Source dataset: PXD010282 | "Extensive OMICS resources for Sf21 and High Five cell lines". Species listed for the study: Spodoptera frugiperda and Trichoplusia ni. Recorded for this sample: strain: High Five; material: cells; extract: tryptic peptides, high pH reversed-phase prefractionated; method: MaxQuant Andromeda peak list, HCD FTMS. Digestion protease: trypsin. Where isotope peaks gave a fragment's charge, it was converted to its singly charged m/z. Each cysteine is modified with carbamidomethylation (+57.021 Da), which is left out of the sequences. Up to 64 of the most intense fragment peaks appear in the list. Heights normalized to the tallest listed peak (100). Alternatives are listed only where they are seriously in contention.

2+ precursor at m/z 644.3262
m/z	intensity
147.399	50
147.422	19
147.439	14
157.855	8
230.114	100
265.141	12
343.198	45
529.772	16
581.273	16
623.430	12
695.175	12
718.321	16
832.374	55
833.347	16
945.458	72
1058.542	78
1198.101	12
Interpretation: TQIINHNEYR (prob. 99%)
Molecular formula: C55H86N18O18
Calculated mass: 1286.6367 Da
Precursor error: +0.9 ppm
Share of listed intensity explained: 72%
From protein: WD repeat-containing protein 75 (LOC113498556, A0A7E5W192)
Protein's organism: Trichoplusia ni
Neutral mass: 1286.638 Da
Residues the ladder does not order: T1-Q2, N7-R10
Annotation: 230.114 -> b2, 343.198 -> b3, 529.772 -> y8++, 581.273 -> y4, 718.321 -> y5, 832.374 -> y6, 945.458 -> y7, 1058.542 -> y8